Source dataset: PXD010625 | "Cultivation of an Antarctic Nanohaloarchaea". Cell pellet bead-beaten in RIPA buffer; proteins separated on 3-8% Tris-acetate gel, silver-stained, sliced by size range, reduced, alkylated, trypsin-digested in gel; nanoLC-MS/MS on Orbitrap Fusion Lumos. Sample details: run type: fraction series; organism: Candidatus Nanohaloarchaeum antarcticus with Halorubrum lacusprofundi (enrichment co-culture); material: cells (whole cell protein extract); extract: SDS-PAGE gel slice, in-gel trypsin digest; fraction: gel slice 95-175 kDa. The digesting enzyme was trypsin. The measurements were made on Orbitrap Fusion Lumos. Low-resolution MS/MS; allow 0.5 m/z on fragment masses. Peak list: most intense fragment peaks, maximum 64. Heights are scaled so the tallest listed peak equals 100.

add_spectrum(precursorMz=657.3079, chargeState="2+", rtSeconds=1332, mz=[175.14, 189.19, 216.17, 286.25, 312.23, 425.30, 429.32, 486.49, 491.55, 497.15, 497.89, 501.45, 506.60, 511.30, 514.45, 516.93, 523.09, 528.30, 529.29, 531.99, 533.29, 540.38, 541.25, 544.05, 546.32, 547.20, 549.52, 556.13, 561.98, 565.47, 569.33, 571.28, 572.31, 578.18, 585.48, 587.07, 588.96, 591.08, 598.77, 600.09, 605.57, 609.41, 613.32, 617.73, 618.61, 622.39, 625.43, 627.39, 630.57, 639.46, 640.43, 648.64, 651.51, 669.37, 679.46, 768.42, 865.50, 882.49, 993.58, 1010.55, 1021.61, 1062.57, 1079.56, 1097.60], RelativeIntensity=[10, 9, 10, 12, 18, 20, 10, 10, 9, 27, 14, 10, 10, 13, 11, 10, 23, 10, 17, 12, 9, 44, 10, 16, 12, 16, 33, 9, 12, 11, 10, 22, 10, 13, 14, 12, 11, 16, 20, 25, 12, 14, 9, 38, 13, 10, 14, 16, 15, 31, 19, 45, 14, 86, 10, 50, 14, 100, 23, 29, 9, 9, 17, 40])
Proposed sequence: DTSQNVEDIHR, 0.99
Modified residues: none
Elemental formula: C52H84N18O22
Precursor error: +0.4 ppm
Intensity explained: 47%
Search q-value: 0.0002
Residues the ladder does not order: D1-T2
Marked peaks:
- y1 +R, 175.14
- y2 +H, 312.23
- y3 +I, 425.30
- y4 +D, 540.38
- y5 +E, 669.37
- y6 +V, 768.42
- y7 +N, 882.49
- y8 +Q, 1010.55
- y9 +S, 1097.60
- y9 2+, 549.52
- b5, 546.32
- y7-NH3, 865.50
- y9-H2O, 1079.56
- b5-H2O, 528.30
- b5-NH3, 529.29
- b6-H2O, 627.39
- a2, 189.19
- precursor-H2O 2+, 648.64
- y4 isotope, 541.25